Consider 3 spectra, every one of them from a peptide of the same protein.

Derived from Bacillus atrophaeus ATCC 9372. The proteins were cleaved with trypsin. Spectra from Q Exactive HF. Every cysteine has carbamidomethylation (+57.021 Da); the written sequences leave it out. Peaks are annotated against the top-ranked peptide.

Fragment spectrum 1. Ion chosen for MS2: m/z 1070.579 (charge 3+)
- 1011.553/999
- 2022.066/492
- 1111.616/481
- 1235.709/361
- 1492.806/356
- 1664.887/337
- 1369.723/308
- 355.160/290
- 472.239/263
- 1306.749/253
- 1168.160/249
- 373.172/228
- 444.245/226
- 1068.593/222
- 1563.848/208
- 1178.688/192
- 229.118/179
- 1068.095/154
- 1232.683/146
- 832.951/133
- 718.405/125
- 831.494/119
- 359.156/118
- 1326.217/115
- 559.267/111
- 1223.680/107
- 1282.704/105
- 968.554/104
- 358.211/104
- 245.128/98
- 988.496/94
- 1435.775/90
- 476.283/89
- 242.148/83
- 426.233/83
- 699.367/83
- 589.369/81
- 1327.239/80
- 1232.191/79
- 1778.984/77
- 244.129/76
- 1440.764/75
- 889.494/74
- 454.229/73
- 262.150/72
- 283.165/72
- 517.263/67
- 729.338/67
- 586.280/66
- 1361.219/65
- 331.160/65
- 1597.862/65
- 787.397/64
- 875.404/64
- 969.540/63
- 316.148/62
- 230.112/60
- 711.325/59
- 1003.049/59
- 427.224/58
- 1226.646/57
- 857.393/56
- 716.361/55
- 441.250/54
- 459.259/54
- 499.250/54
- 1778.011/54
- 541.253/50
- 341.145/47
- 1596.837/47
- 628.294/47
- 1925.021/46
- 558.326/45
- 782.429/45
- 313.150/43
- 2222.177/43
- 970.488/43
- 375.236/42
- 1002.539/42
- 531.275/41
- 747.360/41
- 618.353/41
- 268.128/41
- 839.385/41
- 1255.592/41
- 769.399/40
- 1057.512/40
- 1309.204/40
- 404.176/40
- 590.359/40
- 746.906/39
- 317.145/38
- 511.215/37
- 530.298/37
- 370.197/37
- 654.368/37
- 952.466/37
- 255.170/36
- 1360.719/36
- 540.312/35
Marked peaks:
| m/z | ion |
|---|---|
| 262.150 | y2 |
| 375.236 | y3 |
| 476.283 | y4 |
| 589.369 | y5 |
| 718.405 | y6 |
| 831.494 | y7 |
| 968.554 | y8 |
| 1178.688 | y10 |
| 1235.709 | y11 |
| 618.353 | y11 2+ |
| 1306.749 | y12 |
| 1435.775 | y13 |
| 1492.806 | y14 |
| 746.906 | y14 2+ |
| 1563.848 | y15 |
| 782.429 | y15 2+ |
| 1664.887 | y16 |
| 832.951 | y16 2+ |
| 1778.011 | y17 |
| 889.494 | y17 2+ |
| 1925.021 | y18 |
| 2022.066 | y19 |
| 1011.553 | y19 2+ |
| 1068.095 | y20 2+ |
| 2222.177 | y21 |
| 1111.616 | y21 2+ |
| 1168.160 | y22 2+ |
| 1232.191 | y23 2+ |
| 1282.704 | y24 2+ |
| 1326.217 | y25 2+ |
| 1369.723 | y26 2+ |
| 229.118 | b2 |
| 316.148 | b3 |
| 373.172 | b4 |
| 472.239 | b5 |
| 559.267 | b6 |
| 747.360 | b8 |
| 875.404 | b9 |
| 988.496 | b10 |
| 245.128 | y2-NH3 |
| 358.211 | y3-NH3 |
| 459.259 | y4-NH3 |
| 1002.539 | y19-H2O 2+ |
| 1003.049 | y19-NH3 2+ |
| 1223.680 | y23-NH3 2+ |
| 1360.719 | y26-H2O 2+ |
| 1361.219 | y26-NH3 2+ |
| 355.160 | b4-H2O |
| 454.229 | b5-H2O |
| 541.253 | b6-H2O |
| 628.294 | b7-H2O |
| 729.338 | b8-H2O |
| 857.393 | b9-H2O |
| 970.488 | b10-H2O |
| 1057.512 | b11-H2O |
| 444.245 | a5 |
| 531.275 | a6 |
| 230.112 | int. TQ |
| 242.148 | int. QI |
| 244.129 | int. SGV |
| 317.145 | int. STQ |
| 331.160 | int. SGVS |
| 359.156 | int. TAGE |
| 404.176 | int. SSTQ |
| 530.298 | int. PFITA |
| 1068.593 | y20 2+ 13C |
| 1232.683 | y23 2+ 13C |
ID: DLSGVSSTQISLPFITAGEAGPLHLELTLSR, probability 99%

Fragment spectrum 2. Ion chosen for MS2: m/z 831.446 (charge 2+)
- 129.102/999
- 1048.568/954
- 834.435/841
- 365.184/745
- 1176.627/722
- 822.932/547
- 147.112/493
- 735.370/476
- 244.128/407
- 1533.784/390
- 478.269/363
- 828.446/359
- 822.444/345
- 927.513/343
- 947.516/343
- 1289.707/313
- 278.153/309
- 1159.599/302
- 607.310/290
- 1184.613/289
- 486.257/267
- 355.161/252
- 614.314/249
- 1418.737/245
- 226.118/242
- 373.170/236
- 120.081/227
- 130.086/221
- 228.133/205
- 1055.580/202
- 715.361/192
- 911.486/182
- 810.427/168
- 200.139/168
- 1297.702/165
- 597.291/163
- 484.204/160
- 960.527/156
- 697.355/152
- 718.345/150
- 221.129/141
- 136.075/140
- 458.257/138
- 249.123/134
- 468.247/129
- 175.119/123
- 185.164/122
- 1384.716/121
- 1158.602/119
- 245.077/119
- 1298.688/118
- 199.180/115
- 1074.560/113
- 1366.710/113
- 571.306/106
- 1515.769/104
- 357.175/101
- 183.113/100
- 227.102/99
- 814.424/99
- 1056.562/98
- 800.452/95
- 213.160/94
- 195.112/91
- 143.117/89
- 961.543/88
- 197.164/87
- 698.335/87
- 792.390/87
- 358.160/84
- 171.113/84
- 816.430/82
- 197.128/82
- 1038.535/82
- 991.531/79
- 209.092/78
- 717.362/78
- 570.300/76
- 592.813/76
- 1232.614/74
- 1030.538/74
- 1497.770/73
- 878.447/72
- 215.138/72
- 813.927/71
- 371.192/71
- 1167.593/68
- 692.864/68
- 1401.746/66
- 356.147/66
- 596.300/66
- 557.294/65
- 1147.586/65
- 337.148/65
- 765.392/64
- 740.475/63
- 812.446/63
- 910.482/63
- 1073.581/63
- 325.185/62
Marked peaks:
| m/z | ion |
|---|---|
| 147.112 | y1 |
| 278.153 | y2 |
| 365.184 | y3 |
| 478.269 | y4 |
| 607.310 | y5 |
| 735.370 | y6 |
| 834.435 | y7 |
| 947.516 | y8 |
| 1048.568 | y9 |
| 1176.627 | y10 |
| 1289.707 | y11 |
| 1418.737 | y12 |
| 1533.784 | y13 |
| 244.128 | b2 |
| 373.170 | b3 |
| 486.257 | b4 |
| 614.314 | b5 |
| 715.361 | b6 |
| 828.446 | b7 |
| 927.513 | b8 |
| 1055.580 | b9 |
| 1184.613 | b10 |
| 592.813 | b10 2+ |
| 1297.702 | b11 |
| 1384.716 | b12 |
| 692.864 | b12 2+ |
| 1515.769 | b13 |
| 129.102 | y1-H2O |
| 130.086 | y1-NH3 |
| 717.362 | y6-H2O |
| 718.345 | y6-NH3 |
| 816.430 | y7-H2O |
| 1158.602 | y10-H2O |
| 1159.599 | y10-NH3 |
| 226.118 | b2-H2O |
| 227.102 | b2-NH3 |
| 355.161 | b3-H2O |
| 356.147 | b3-NH3 |
| 468.247 | b4-H2O |
| 596.300 | b5-H2O |
| 597.291 | b5-NH3 |
| 697.355 | b6-H2O |
| 698.335 | b6-NH3 |
| 810.427 | b7-H2O |
| 910.482 | b8-NH3 |
| 1038.535 | b9-NH3 |
| 1167.593 | b10-NH3 |
| 1366.710 | b12-H2O |
| 1497.770 | b13-H2O |
| 458.257 | a4 |
| 800.452 | a7 |
| 822.444 | p-H2O 2+ |
| 822.932 | p-NH3 2+ |
| 185.164 | int. IV-CO |
| 197.128 | int. TI-H2O |
| 200.139 | int. VQ-CO |
| 213.160 | int. IV |
| 215.138 | int. TI |
| 228.133 | int. VQ |
| 245.077 | int. DE |
| 357.175 | int. VQE |
| 358.160 | int. DEL |
| 371.192 | int. ELQ |
ID: KDELQTIVQELSMK, probability 99%

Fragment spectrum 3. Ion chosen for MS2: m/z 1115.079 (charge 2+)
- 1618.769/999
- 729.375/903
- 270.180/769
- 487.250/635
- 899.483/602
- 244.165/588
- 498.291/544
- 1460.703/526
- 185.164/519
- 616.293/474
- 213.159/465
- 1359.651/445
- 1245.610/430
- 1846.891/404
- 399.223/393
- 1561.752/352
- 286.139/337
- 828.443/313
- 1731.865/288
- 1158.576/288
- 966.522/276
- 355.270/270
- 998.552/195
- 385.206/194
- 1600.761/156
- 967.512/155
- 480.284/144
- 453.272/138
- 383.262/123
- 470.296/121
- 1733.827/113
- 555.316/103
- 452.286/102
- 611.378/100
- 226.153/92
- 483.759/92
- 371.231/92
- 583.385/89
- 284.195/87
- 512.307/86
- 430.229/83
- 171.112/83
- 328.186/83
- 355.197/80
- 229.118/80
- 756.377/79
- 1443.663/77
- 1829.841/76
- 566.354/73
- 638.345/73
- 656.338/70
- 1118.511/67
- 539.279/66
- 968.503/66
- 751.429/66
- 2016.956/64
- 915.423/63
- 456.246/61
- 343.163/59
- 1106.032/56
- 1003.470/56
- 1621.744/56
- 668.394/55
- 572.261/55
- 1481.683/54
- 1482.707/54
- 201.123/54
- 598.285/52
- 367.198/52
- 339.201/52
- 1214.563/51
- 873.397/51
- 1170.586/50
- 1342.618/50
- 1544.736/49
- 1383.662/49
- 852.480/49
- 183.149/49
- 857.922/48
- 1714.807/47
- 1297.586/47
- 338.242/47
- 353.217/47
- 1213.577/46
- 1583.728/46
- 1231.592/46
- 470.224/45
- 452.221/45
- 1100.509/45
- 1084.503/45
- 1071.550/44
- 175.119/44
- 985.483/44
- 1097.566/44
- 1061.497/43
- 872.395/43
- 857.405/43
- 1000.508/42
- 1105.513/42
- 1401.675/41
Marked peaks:
| m/z | ion |
|---|---|
| 244.165 | y2 |
| 430.229 | y4 |
| 487.250 | y5 |
| 616.293 | y6 |
| 729.375 | y7 |
| 828.443 | y8 |
| 899.483 | y9 |
| 998.552 | y10 |
| 1158.576 | y11 |
| 1245.610 | y12 |
| 1359.651 | y13 |
| 1460.703 | y14 |
| 1561.752 | y15 |
| 1618.769 | y16 |
| 1731.865 | y17 |
| 1846.891 | y18 |
| 213.159 | b2 |
| 270.180 | b3 |
| 383.262 | b4 |
| 498.291 | b5 |
| 611.378 | b6 |
| 668.394 | b7 |
| 1231.592 | b12 |
| 226.153 | y2-H2O |
| 355.197 | y3-H2O |
| 470.224 | y5-NH3 |
| 598.285 | y6-H2O |
| 1342.618 | y13-NH3 |
| 1443.663 | y14-NH3 |
| 1544.736 | y15-NH3 |
| 1600.761 | y16-H2O |
| 1714.807 | y17-NH3 |
| 857.922 | y17-NH3 2+ |
| 1829.841 | y18-NH3 |
| 915.423 | y18-NH3 2+ |
| 480.284 | b5-H2O |
| 751.429 | b8-H2O |
| 852.480 | b9-H2O |
| 966.522 | b10-H2O |
| 967.512 | b10-NH3 |
| 1213.577 | b12-H2O |
| 1214.563 | b12-NH3 |
| 185.164 | a2 |
| 355.270 | a4 |
| 470.296 | a5 |
| 171.112 | int. IG |
| 201.123 | int. ID-CO |
| 229.118 | int. ID |
| 284.195 | int. IGI |
| 286.139 | int. GID |
| 399.223 | int. IGID |
ID: VIGIDLGTTNSCVAVLEGGEPK, probability 99%

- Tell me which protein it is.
  Chaperone protein DnaK (dnaK, A0ABN3ZBE7).

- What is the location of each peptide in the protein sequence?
  VIGIDLGTTNSCVAVLEGGEPK (4-25), DLSGVSSTQISLPFITAGEAGPLHLELTLSR (242-272), KDELQTIVQELSMK (558-571).

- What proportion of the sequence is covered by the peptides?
  67 of 613 residues covered (11%).